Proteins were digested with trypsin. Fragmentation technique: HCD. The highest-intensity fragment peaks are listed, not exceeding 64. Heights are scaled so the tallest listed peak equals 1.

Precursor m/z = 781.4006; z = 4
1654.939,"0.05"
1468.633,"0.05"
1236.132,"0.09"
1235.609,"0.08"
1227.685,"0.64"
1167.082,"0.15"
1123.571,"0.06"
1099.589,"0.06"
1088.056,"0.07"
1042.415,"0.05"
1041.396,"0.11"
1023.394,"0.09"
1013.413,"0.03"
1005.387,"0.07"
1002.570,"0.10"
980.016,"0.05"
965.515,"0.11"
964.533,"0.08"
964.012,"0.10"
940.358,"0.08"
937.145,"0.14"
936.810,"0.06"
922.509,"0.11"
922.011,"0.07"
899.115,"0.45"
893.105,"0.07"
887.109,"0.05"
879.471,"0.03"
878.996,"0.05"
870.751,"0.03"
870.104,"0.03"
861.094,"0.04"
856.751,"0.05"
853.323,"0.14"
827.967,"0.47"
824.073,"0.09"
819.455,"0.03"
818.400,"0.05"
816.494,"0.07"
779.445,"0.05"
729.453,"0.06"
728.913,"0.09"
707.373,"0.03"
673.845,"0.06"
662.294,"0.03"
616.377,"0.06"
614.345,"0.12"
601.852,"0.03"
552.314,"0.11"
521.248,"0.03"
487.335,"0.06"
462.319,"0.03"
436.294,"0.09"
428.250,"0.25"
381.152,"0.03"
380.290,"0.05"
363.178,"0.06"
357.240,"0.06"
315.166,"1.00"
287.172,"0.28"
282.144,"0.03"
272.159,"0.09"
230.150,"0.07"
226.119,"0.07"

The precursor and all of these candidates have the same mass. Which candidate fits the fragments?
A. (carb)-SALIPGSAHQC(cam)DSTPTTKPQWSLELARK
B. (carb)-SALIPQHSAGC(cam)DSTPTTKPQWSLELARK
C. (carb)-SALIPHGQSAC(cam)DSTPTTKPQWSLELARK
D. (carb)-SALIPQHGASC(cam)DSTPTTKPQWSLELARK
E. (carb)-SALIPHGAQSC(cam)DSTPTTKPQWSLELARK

Best fit: B
b and y ions matched: 19 for A, 23 for B, 18 for C, 21 for D and 19 for E.

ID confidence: confident, 99%
Matched peaks: 315.166 [b(3)] | 1227.685 [y(10)] | 827.967 [y(14)++] | 899.115 [y(24)+++] | 287.172 [a(3)] | 428.250 [b(4)] | 1167.082 [y(21)++] | 937.145 [y(25)+++ M+1] | 614.345 [y(10)++] | 552.314 [y(14)+++] | 922.509 [y(16)++ M+1] | 1002.570 [y(8)] | 728.913 [y(12)++] | 824.073 [y(22)+++] | 1235.609 [y(22)++] | 816.494 [y(7)] | 230.150 [internal-TK] | 922.011 [y(16)++] | 226.119 [internal-PQ] | 1088.056 [y(19)++] | 936.810 [y(25)+++] | 487.335 [y(4)] | 616.377 [y(5)] | 363.178 [internal-PQH] | 1123.571 [y(20)++] | 729.453 [y(6)] | 1654.939 [y(14)] | 1468.633 [b(14)] | 779.445 [y(13)++] | 521.248 [internal-PQHSA] | 819.455 [y(14)-NH3++]